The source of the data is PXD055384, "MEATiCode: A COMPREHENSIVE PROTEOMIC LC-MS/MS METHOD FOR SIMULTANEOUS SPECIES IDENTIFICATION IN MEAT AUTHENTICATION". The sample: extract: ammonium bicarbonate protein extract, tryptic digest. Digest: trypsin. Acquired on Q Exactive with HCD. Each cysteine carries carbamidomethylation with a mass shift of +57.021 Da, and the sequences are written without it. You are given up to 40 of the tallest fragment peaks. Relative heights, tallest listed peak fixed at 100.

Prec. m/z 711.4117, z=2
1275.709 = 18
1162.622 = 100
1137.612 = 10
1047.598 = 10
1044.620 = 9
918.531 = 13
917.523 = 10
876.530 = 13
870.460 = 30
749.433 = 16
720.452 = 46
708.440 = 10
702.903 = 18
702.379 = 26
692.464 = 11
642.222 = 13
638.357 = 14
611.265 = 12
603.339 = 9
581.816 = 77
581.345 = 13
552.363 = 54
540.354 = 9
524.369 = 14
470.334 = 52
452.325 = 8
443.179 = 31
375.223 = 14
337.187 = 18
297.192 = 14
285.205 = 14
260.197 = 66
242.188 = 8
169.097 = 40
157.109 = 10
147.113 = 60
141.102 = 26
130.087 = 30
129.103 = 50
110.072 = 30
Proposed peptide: RKPAVPAPTEDIK
Reliability: 99%
Formula: C63H108N18O19; Calculated mass: 1420.8038 Da; Bonds covered: 6 of 12; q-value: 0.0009; Order taken from the database: R1-K2, P3-V5, P6-A7, P8-E10
Assignments: {"y1-H2O": 129.10, "y1-NH3": 130.09, "int. PA-CO": 141.10, "y1": 147.11, "int. PA": 169.10, "y2-H2O": 242.19, "y2": 260.20, "b2": 285.21, "int. KPA": 297.19, "y3": 375.22, "int. PTED": 443.18, "a5": 524.37, "b5": 552.36, "b11²⁺": 581.82, "int. PAPTED": 611.27, "b12²⁺": 638.36, "p-NH3²⁺": 702.90, "b7": 720.45, "y8": 870.46, "b10": 1047.60, "y11": 1137.61, "b11": 1162.62, "b12": 1275.71}